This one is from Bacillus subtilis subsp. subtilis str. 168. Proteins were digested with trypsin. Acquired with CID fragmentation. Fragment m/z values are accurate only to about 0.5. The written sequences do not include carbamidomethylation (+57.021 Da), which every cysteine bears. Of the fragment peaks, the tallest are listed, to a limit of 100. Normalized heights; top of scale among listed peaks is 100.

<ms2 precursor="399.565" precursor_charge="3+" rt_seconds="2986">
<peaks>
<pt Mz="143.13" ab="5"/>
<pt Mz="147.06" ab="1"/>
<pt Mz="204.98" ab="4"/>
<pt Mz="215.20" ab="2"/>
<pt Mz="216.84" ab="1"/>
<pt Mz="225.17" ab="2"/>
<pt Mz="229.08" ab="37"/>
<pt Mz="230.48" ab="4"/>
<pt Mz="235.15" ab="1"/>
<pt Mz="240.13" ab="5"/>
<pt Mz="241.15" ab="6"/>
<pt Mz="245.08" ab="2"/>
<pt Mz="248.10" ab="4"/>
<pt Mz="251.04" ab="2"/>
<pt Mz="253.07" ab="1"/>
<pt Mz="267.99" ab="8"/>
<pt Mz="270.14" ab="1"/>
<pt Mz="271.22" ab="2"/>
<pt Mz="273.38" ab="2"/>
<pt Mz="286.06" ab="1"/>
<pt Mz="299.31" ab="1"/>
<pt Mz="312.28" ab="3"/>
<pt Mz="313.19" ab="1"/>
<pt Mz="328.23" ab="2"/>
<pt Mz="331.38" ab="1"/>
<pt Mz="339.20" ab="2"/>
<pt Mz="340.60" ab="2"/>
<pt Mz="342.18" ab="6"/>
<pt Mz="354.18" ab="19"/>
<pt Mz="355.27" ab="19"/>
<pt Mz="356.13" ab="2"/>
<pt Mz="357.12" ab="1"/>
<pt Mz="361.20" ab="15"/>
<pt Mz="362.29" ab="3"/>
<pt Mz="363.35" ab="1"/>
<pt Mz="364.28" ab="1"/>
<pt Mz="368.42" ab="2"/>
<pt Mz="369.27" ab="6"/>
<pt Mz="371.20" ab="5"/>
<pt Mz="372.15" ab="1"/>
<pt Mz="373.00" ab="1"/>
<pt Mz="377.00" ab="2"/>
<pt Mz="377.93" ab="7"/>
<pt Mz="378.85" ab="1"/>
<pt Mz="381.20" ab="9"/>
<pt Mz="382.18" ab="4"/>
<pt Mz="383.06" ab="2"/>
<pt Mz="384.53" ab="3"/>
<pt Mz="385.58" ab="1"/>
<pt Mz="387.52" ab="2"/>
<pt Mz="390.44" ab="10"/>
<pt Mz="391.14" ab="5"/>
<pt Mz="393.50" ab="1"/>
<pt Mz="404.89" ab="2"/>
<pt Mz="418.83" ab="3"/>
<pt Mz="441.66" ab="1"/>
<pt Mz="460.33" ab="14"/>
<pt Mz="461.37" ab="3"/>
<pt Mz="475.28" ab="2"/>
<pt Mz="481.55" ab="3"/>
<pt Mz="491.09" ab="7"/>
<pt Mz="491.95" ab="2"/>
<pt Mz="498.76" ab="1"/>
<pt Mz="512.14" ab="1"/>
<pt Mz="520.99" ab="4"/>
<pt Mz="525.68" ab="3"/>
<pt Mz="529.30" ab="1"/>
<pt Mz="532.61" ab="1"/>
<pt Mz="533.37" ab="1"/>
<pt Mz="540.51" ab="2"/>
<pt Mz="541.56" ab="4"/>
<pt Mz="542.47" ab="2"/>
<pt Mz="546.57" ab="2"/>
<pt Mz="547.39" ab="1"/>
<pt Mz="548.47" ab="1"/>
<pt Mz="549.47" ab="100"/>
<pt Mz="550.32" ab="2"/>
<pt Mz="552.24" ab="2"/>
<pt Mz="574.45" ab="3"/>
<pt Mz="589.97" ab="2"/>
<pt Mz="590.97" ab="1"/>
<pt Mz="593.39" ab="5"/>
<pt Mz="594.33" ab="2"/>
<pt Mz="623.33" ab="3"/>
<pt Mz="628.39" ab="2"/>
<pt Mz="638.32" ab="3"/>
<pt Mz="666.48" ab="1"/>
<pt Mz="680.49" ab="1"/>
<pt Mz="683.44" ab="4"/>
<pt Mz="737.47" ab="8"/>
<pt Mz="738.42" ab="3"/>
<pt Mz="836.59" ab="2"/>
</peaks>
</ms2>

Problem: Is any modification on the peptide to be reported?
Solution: None to report.

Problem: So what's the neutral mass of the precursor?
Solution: 1195.673 Da. Working: subtract the proton mass 1.00728 from the m/z, then multiply by 3.

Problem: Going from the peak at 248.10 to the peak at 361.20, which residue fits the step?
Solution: Observed 113.10, residue mass 113.08, matched to leucine or isoleucine (L/I).

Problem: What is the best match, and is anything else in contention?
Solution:
1. VGRFGGYVLTK (0.99)

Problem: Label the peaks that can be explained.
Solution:
248.10 y2 +TK
361.20 y3 +L
623.33 y5 +YV
312.28 y5++
520.99 y9++
549.47 y10++ +G
574.45 b6
836.59 b8 +YV
418.83 b8++
475.28 b9++ +L
460.33 y4 or b4
737.47 y7 or b7
362.29 y3 iso1

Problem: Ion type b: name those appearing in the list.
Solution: b6, b8 and b9.

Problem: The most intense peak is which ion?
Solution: The ion y10++ gives the peak at m/z 549.47; it corresponds to the last 10 residues (GRFGGYVLTK), charge 2+.

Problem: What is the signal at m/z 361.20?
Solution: That peak, m/z 361.20, is y3: the last 3 residues (LTK), charge 1+.

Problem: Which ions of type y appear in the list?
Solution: y2, y3, y5, y9 and y10.